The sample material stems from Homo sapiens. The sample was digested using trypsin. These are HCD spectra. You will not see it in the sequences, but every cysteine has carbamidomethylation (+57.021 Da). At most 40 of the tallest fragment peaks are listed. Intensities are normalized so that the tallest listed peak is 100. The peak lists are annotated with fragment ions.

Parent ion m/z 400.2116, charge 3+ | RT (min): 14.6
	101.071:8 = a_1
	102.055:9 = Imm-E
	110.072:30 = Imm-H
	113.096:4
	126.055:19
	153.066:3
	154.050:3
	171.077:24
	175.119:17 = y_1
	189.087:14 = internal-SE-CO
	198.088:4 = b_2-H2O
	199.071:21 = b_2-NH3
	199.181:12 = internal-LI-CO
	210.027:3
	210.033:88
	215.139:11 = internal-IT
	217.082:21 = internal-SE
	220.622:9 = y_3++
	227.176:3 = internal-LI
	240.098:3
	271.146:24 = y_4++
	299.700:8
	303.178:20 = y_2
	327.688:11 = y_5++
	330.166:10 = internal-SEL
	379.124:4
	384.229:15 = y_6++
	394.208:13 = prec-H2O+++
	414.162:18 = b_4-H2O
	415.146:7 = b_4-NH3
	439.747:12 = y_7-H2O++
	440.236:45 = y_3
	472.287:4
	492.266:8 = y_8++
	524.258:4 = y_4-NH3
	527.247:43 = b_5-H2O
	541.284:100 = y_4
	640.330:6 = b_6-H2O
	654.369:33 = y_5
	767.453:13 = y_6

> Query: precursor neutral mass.
With 1.00728 as the proton mass, (m/z − 1.00728) × 3 = 1197.613 Da.

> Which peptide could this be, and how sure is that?
QSSELITHQR
Confidence: 0.99
Other candidates: none

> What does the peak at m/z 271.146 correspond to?
m/z 271.146 corresponds to y_4++, i.e. the last 4 residues (THQR), charge 2+.

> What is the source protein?
Zinc finger protein 397 (ZNF397, Q8NF99), residues 436 to 445.

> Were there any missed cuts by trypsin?
None were missed.